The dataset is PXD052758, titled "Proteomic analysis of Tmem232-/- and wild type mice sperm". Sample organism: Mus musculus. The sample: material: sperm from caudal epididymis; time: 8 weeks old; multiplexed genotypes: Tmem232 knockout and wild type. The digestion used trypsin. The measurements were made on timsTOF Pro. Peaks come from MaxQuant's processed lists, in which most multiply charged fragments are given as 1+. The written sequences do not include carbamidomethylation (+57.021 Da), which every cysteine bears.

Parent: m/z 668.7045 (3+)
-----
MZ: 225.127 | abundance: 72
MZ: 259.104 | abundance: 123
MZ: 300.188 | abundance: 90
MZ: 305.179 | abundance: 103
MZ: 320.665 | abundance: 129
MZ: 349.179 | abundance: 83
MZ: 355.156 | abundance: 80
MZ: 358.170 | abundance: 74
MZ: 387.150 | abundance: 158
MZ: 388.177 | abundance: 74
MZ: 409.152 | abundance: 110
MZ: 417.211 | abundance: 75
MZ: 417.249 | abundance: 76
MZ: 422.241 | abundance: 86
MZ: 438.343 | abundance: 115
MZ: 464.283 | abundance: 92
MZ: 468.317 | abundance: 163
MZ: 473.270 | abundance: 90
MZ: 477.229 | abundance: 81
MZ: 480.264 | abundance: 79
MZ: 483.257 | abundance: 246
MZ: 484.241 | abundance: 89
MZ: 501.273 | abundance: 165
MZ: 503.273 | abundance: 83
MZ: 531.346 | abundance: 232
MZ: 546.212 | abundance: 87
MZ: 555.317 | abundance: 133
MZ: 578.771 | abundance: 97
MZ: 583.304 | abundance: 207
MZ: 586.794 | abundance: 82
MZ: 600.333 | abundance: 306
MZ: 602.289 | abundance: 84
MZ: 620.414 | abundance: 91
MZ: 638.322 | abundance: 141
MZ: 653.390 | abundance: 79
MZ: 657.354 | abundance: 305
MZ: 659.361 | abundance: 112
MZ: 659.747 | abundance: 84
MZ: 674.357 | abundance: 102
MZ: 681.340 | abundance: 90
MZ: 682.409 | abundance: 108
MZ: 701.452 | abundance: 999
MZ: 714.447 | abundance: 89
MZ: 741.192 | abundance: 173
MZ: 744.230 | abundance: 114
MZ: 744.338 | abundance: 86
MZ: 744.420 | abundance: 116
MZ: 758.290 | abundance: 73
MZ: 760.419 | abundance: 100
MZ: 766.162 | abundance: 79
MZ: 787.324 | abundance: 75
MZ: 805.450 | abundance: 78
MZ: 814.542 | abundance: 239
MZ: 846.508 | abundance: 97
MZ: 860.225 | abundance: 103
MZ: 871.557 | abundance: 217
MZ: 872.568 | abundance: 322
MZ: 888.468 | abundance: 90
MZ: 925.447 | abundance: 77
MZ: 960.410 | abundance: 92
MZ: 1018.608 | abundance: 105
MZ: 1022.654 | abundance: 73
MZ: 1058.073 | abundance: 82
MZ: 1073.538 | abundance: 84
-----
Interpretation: IVSSNVGVDDFGLGILLASK (probable, 90%)
Mods: none | Error: -1.1 ppm | Share of listed intensity explained: 39% | Residues the ladder does not order: I1-S3, S4-V6, V8-F11, G14-I15, A18-K20
Matched peaks:
m/z 300.19: b3
m/z 305.18: y3
m/z 358.17: internal-SNVG
m/z 387.15: internal-GVDD
m/z 483.26: b5-H2O
m/z 484.24: b5-NH3
m/z 531.35: y5
m/z 583.30: b6-NH3
m/z 600.33: b6
m/z 657.35: b7
m/z 701.45: y7
m/z 814.54: y8
m/z 871.56: y9